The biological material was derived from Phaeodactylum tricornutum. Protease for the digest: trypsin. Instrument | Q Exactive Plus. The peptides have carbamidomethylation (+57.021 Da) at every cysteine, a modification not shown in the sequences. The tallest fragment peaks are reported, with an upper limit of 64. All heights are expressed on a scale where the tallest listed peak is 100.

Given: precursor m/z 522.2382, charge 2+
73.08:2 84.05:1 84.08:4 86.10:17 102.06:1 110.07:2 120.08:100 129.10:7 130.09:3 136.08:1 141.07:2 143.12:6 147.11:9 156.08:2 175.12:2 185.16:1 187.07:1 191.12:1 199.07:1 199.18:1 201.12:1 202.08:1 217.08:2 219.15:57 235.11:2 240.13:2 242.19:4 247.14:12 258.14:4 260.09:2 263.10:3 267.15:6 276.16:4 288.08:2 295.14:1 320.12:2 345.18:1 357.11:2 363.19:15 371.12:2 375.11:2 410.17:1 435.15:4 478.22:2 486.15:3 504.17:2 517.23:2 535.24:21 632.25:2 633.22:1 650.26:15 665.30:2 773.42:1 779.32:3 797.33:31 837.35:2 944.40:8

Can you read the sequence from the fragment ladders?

The neutral mass of the precursor (m/z 522.2382, 2+) is 1042.462 Da.

y ions: C-terminus first, starting mass water plus a proton (19.018):
y1 147.11: +128.09 = K
y2 276.16: +129.05 = E
y3 363.19: +87.03 = S
y4 478.22: +115.03 = D
y5 535.24: +57.02 = G
y6 650.26: +115.02 = D
y7 797.33: +147.07 = F
y8 944.40: +147.07 = F
Taking the last y ion from MH+ leaves 99.07 = V

The peptide in the match is VFFDGDSEK, at 1042.461 Da by calculation.

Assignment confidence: 0.99
Explained peaks: Imm-F (120.08), a(2) (219.15), y(7) (797.33), y(5) (535.24), y(6) (650.26), y(3) (363.19), b(2) (247.14), y(1) (147.11), y(8) (944.40), y(1)-H2O (129.10), FF-CO internal (267.15), y(2) (276.16), Imm-K-NH3 (84.08), y(2)-H2O (258.14), FDGD internal (435.15), y(1)-NH3 (130.09), FD internal (263.10), y(7)-H2O (779.32), DGD internal (288.08), y(4) (478.22), DGDS internal (375.11), y(5)-H2O (517.23), SE internal (217.08), GDS internal (260.09), y(6)-H2O (632.25), FDG internal (320.12), FD-CO internal (235.11), SE-H2O internal (199.07), Imm-E-H2O (84.05), y(3)-H2O (345.18), FF internal (295.14), FFD internal (410.17), Imm-E (102.06)